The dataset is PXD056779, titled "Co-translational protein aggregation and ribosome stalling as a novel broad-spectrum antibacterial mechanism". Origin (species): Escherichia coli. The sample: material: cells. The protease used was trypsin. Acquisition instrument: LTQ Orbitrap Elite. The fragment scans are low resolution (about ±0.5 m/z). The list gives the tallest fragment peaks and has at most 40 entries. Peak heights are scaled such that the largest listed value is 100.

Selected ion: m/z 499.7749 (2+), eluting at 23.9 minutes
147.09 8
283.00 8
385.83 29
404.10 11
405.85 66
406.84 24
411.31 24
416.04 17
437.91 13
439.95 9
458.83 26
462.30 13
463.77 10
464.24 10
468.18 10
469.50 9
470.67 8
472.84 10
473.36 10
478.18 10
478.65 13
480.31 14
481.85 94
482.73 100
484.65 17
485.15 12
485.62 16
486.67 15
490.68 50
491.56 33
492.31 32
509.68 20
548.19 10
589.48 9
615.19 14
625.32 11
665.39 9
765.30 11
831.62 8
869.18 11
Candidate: AYVRAGFSK (high, 99%)
Formula: C46H71N13O12
Error: +0.7 ppm
Matched intensity: 9%
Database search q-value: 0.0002
Organism: Escherichia coli
Marked peaks:
147.09 8 y1
283.00 8 ?
385.83 29 ?
404.10 11 ?
405.85 66 ?
406.84 24 ?
411.31 24 ?
416.04 17 ?
437.91 13 ?
439.95 9 ?
458.83 26 ?
462.30 13 ?
463.77 10 ?
464.24 10 ?
468.18 10 ?
469.50 9 ?
470.67 8 ?
472.84 10 ?
473.36 10 b4-NH3
478.18 10 ?
478.65 13 ?
480.31 14 ?
481.85 94 ?
482.73 100 ?
484.65 17 ?
485.15 12 ?
485.62 16 ?
486.67 15 ?
490.68 50 parent-H2O²⁺
491.56 33 ?
492.31 32 ?
509.68 20 ?
548.19 10 ?
589.48 9 ?
615.19 14 ?
625.32 11 ?
665.39 9 y6
765.30 11 ?
831.62 8 ?
869.18 11 ?